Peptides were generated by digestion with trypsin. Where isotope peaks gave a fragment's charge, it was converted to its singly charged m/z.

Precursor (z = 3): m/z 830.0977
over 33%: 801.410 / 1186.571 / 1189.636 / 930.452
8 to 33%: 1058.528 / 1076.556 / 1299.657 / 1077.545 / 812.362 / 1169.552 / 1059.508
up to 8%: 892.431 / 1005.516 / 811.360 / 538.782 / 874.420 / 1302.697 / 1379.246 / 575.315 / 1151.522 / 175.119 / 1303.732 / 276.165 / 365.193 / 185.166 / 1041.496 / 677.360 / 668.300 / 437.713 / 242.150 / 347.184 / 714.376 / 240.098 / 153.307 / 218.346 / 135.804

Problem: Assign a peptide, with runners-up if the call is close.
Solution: HNLPSQGGTLALLQQEPEEGITR [0.99]

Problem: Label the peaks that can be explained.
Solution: y1+ (175.12); internal LQ (242.15); y2+ (276.17); b3-H2O+ (347.18); b3+ (365.19); b9-H2O++ (437.71); b11++ (538.78); y5+ (575.32); y7+ (801.41); b9-H2O+ (874.42); b9+ (892.43); y8+ (930.45); b10+ (1005.52); y9-NH3+ (1041.50); y9+ (1058.53); b11-NH3+ (1059.51); b11+ (1076.56); y10-NH3+ (1169.55); y10+ (1186.57); b12+ (1189.64); y11+ (1299.66); b13+ (1302.70)

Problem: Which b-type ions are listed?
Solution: b3, b9, b10, b11, b12 and b13.

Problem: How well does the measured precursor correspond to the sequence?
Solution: The calculated m/z comes out at 830.0979, for an error of -0.2 ppm.

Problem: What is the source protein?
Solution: DmX-like protein 2 isoform X1 (LOC113503468, A0A7E5WLM7, Trichoplusia ni), residues 1960 to 1982.